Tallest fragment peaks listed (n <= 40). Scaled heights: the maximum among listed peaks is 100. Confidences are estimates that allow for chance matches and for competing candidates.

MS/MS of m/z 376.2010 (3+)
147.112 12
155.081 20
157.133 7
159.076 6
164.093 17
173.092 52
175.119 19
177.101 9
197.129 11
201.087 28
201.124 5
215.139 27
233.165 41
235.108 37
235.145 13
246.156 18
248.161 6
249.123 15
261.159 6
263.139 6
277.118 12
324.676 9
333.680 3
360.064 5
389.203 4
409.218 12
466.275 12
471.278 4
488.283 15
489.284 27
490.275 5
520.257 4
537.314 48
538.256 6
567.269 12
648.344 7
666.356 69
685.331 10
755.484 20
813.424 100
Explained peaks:
  147.112 y1
  466.275 y3
  537.314 y4
  666.356 y5
  333.680 y5^2
  813.424 y6
  201.087 b2
  648.344 y5-H2O
  324.676 y5-H2O^2
  173.092 a2
  233.165 int. IF-CO
  235.108 int. AY
  249.123 int. FE-CO
  261.159 int. IF
  277.118 int. FE
Best candidate: AEIFEAYRK
Probability: 99%
Formula: C52H79N13O15; Calculated monoisotopic mass: 1125.5819 Da; Precursor mass error: -0.6 ppm; Order taken from the database: A1-E2, Y7-R8

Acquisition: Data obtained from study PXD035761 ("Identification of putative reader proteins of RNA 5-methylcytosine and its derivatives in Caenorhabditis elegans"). Material from Caenorhabditis elegans was analysed. The sample: material: whole worm lysate, RNA bait pulldown; time: gravid adult; medium: NGM plates with E. coli HB101. Cleaved with trypsin. The measurements were made on Q Exactive. Where isotope peaks gave a fragment's charge, it was converted to its singly charged m/z.